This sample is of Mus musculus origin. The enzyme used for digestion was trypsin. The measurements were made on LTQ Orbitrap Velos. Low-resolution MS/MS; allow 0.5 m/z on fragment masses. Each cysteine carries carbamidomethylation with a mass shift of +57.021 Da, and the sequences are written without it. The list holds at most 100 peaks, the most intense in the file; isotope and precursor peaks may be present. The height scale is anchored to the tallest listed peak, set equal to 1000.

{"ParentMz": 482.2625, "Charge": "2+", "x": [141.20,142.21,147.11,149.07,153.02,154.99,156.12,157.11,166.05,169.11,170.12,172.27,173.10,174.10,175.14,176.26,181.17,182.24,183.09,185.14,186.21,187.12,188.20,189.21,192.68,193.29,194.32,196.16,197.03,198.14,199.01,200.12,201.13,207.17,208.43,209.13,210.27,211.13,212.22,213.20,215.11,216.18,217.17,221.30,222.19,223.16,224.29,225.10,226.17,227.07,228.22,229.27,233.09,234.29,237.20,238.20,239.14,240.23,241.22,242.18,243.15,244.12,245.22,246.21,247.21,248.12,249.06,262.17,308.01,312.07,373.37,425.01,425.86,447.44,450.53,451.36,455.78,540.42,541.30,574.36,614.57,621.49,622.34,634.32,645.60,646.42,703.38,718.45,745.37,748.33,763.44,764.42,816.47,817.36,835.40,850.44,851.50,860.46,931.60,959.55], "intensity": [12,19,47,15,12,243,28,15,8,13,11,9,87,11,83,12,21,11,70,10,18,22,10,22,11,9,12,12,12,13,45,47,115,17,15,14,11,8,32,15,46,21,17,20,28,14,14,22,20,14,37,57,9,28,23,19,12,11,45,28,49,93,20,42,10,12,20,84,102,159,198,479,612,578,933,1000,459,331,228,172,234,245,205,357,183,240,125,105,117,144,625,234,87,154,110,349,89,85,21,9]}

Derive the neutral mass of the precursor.
First m/z − 1.00728, then × 2: 962.510 Da.

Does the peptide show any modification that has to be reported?
No reportable modification.

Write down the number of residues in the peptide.
8 residues.

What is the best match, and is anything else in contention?
LSEMIKDK
Certainty: 99%
Other possibilities: -

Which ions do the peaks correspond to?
[(147.11, "y1"), (173.10, "a2"), (183.09, "b2-18"), (201.13, "b2"), (243.15, "y4-18^2"), (244.12, "y2-18"), (262.17, "y2"), (312.07, "b3-18"), (425.86, "y7^2"), (574.36, "b5"), (634.32, "y5"), (745.37, "y6-18"), (763.44, "y6"), (764.42, "y6 iso1"), (817.36, "b7"), (850.44, "y7"), (851.50, "y7 iso1")]